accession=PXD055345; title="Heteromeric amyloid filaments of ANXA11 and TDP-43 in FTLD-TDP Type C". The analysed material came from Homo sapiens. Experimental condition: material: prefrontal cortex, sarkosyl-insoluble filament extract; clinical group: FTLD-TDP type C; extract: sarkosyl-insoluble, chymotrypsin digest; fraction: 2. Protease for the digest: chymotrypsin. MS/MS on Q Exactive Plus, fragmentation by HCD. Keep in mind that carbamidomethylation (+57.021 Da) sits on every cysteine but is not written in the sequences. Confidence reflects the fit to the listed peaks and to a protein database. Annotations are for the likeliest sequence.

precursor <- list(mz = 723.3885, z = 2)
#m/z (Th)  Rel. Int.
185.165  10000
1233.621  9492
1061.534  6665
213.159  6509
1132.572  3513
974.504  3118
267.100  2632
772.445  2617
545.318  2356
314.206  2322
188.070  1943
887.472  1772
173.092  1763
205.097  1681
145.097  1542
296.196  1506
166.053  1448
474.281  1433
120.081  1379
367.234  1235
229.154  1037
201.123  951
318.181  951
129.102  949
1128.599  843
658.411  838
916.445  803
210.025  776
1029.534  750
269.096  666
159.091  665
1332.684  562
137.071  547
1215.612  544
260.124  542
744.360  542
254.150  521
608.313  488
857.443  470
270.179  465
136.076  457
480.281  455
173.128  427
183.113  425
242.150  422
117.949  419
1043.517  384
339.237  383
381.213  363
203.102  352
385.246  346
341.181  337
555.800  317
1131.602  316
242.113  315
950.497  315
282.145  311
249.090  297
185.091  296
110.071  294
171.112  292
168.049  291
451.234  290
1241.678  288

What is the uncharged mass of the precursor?
Take the m/z, subtract 1.00728, multiply what remains by 2, and you get 1444.762 Da.

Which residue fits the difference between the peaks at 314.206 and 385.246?
Between the peaks lies a gap of 71.040, matching alanine (A), for which the residue mass is 71.037.

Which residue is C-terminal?
Tryptophan [W].

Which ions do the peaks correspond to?
205.097 y1 +W | 318.181 y2 +L | 474.281 y3 +R | 545.318 y4 +A | 772.445 y6 +NL | 887.472 y7 +D | 974.504 y8 +S | 1061.534 y9 +S | 1132.572 y10 +A | 1233.621 y11 +T | 1332.684 y12 +V | 213.159 b2 +IV | 314.206 b3 +T | 385.246 b4 +A | 1128.599 b11 | 1241.678 b12 +L | 1043.517 y9-H2O | 1215.612 y11-H2O | 608.313 y11-H2O 2+ | 296.196 b3-H2O | 367.234 b4-H2O | 555.800 b11-H2O 2+ | 185.165 a2 | 145.097 internal TA-CO | 173.092 internal TA | 173.128 internal VT-CO | 183.113 internal VT-H2O | 201.123 internal VT | 242.113 internal TAS-H2O | 260.124 internal TAS | 159.091 immonium W

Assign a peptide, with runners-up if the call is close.
IVTASSDNLARLW (99%)

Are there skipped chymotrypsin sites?
Yes; the enzyme missed 2, after L9 and L12.